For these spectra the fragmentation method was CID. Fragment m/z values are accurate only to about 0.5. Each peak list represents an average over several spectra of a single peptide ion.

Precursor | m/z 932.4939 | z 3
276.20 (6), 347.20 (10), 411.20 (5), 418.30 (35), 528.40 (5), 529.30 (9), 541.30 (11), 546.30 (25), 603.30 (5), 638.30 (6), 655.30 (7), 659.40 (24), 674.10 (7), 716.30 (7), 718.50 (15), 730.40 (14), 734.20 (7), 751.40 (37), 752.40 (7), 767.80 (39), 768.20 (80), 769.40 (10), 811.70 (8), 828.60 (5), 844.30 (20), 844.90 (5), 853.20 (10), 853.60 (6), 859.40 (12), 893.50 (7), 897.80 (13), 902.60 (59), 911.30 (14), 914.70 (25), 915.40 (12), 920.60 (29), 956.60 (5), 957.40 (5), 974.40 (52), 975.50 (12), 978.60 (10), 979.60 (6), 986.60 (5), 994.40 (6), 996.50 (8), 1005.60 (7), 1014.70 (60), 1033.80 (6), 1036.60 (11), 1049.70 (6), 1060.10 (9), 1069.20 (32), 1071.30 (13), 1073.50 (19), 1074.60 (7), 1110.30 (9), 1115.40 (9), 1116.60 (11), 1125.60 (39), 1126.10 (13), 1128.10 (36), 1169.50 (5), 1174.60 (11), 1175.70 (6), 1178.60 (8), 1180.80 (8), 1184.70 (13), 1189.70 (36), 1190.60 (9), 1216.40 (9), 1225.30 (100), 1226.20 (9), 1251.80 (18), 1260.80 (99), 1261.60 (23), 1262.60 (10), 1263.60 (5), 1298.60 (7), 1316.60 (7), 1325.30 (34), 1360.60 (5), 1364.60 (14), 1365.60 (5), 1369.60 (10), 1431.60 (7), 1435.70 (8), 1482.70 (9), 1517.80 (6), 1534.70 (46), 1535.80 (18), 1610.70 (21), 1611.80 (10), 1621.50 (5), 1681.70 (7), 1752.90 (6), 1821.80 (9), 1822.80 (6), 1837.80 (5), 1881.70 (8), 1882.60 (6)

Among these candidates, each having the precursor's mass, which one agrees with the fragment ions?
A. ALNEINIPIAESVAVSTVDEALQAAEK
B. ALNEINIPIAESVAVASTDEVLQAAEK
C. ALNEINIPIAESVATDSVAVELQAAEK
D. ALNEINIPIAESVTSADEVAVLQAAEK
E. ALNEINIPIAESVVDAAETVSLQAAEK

Candidate A, ALNEINIPIAESVAVSTVDEALQAAEK.

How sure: confident
Peaks accounted for:
276.20 y2
347.20 y3
418.30 y4
546.30 y5
659.40 y6
730.40 y7
859.40 y8
974.40 y9
1073.50 y10
1174.60 y11
1360.60 y13
1431.60 y14
716.30 y14++
1014.70 y20++
1071.30 y21++
1128.10 y22++
1184.70 y23++
541.30 b5
655.30 b6
978.60 b9
1049.70 b10
1178.60 b11
1364.60 b13
1435.70 b14
718.50 b14++
1534.70 b15
767.80 b15++
811.70 b16++
1821.80 b18
911.30 b18++
1033.80 b20++
1069.20 b21++
1125.60 b22++
1189.70 b23++
1225.30 b24++
1260.80 b25++
1325.30 b26++
529.30 y5-NH3
1005.60 y20-H2O++
411.20 b4-NH3
638.30 b6-NH3
751.40 b7-NH3
1517.80 b15-NH3
853.20 b17-H2O++
902.60 b18-H2O++
1060.10 b21-H2O++
1116.60 b22-H2O++
1180.80 b23-H2O++
1216.40 b24-H2O++
1251.80 b25-H2O++
752.40 b7-NH3 isotope
975.50 y9 isotope
979.60 b9 isotope
1074.60 y10 isotope
1175.70 y11 isotope
1365.60 b13 isotope
1535.80 b15 isotope
1822.80 b18 isotope